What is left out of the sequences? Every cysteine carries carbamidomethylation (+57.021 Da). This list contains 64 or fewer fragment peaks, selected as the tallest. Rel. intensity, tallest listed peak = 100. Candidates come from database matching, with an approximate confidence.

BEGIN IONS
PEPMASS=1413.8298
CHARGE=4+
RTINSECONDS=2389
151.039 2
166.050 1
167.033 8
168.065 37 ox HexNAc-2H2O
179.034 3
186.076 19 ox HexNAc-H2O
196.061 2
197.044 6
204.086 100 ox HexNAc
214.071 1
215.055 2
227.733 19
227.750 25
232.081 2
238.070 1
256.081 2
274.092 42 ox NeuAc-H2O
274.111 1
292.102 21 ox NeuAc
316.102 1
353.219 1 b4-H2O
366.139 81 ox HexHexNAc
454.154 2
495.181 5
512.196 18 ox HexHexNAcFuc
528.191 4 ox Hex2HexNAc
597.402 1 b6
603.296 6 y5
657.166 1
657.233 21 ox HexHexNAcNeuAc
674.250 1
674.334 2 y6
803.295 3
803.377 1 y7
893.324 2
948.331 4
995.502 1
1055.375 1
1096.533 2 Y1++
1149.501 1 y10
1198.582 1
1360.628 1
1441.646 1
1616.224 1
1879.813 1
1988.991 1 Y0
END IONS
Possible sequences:
- AVISLLN[+3663.2856]ETMNEAPEETK	0.90
Mods: an N-glycan of composition HexNAc6Hex7Fuc1NeuAc4 on N7; Chemical formula: C224H367N31O133S; Theoretical neutral mass: 5651.2628 Da; Explained intensity: 78%; Cleavages seen: 5 of 17; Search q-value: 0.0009; Measured neutral mass: 5651.290 Da; Stretches of unproven order: A1-L6, N7-E8, T9-N11, P14-K18

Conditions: Protein cleavage by trypsin. Fragmentation | HCD.